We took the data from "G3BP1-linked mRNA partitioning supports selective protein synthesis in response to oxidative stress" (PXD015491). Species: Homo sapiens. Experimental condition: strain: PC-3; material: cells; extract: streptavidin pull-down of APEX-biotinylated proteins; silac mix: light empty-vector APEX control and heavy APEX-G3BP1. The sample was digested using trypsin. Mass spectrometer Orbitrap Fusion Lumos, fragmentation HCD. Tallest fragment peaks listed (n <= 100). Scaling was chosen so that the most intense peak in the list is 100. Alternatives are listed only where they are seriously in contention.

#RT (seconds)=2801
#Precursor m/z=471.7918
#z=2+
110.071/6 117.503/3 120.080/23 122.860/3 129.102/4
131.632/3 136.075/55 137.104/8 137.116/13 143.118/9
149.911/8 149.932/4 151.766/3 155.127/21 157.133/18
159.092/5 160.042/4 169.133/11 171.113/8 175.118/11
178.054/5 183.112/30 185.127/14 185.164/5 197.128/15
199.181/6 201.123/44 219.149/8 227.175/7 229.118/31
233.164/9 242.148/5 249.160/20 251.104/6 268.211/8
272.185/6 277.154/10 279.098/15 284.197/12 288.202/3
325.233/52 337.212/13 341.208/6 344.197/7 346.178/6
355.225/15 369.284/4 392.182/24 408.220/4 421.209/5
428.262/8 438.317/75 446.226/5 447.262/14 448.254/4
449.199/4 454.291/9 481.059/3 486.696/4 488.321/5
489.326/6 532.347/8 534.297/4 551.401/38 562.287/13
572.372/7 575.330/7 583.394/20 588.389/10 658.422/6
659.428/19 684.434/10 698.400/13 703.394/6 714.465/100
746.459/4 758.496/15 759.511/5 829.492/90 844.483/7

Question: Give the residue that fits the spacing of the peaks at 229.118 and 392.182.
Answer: The two peaks differ by 163.064; this matches tyrosine (Y), residue mass 163.063.

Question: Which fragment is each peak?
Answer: 155.127 (y1), 268.211 (y2), 325.233 (y3), 438.317 (y4), 551.401 (y5), 714.465 (y6), 829.492 (y7), 229.118 (b2), 392.182 (b3), 137.116 (y1-H2O), 201.123 (a2), 143.118 (int LG-CO), 171.113 (int LG), 199.181 (int IL-CO), 227.175 (int IL), 249.160 (int YI-CO), 251.104 (int DY-CO), 277.154 (int YI), 279.098 (int DY), 284.197 (int ILG), 447.262 (int YILG), 136.075 (immonium Y)

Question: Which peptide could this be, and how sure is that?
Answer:
1. LDYILGLK[Label:13C(6)15N(2)]: very strong

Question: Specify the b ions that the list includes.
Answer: b2 and b3.

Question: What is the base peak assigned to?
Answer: Peak m/z 714.465 -> y6: the last 6 residues (YILGLK), charge 1+.